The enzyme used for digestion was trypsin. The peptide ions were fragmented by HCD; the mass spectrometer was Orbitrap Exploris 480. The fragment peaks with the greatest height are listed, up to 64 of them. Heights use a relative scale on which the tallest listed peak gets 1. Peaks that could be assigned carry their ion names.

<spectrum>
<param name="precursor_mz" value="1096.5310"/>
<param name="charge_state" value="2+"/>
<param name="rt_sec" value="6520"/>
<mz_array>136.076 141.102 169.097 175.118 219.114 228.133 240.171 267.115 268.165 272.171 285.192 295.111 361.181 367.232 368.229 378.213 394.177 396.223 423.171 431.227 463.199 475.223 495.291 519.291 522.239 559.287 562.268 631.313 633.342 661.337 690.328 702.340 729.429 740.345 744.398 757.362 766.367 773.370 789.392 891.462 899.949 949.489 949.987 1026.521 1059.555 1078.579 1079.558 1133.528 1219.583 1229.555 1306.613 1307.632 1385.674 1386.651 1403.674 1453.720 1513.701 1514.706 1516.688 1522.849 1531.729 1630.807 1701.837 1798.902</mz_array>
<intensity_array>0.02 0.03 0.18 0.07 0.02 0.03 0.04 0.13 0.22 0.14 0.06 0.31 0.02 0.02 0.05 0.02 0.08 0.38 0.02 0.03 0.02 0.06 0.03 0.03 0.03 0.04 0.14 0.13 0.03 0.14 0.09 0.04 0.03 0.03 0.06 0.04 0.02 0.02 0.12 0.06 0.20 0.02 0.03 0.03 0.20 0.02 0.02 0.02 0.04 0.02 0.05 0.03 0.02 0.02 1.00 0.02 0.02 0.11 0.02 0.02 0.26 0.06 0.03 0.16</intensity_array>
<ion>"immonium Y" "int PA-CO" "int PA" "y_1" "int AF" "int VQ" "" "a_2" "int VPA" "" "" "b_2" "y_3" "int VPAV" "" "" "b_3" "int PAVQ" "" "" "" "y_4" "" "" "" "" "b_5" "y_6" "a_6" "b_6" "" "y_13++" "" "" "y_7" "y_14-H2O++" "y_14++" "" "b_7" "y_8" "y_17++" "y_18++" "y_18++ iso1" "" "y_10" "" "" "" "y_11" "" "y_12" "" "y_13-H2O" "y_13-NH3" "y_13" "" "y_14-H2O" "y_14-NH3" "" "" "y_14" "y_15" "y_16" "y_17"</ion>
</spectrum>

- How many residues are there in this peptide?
  Number of residues: 20.

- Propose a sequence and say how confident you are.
  YMVPAVQPSC[Carbamidomethyl]PAFIGVNADR (secure)

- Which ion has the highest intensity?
  Peak at m/z 1403.674, assigned y_13: the last 13 residues (PSCPAFIGVNADR), charge 1+.

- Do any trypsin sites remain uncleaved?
  Count: 0.